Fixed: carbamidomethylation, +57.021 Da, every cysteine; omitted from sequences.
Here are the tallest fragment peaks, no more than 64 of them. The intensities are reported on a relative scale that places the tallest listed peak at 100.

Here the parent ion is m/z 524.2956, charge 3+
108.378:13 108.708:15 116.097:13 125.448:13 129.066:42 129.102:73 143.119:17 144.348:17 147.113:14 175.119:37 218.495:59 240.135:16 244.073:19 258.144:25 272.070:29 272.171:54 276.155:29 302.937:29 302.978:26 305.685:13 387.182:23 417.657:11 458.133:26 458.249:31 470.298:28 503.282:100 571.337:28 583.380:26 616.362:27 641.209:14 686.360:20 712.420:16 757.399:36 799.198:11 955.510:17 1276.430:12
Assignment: KVEILENEIVQEK, probability 0.99
Mods: none
Molecular formula: C69H119N17O24
Calculated monoisotopic mass: 1569.8614 Da
Mass error: +2.3 ppm
Cleavages seen: 7 of 12
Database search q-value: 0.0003
Protein match: Girdin (CCDC88A, Q3V6T2)
Taxon: Homo sapiens
Annotation: {"129.102": "y1-H2O", "147.113": "y1", "258.144": "y2-H2O", "276.155": "y2", "470.298": "b4", "503.282": "y4", "583.380": "b5", "616.362": "y5", "712.420": "b6", "955.510": "b8"}

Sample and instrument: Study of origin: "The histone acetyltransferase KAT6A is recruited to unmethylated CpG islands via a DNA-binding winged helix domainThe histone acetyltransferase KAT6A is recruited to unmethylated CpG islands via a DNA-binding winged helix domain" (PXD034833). The sample under study is from Homo sapiens. Recorded for this sample: strain: HEK293; material: cells; extract: FLAG immunoprecipitation. Enzymatic digestion was performed using trypsin. Instrument = Q Exactive HF; fragmentation = HCD.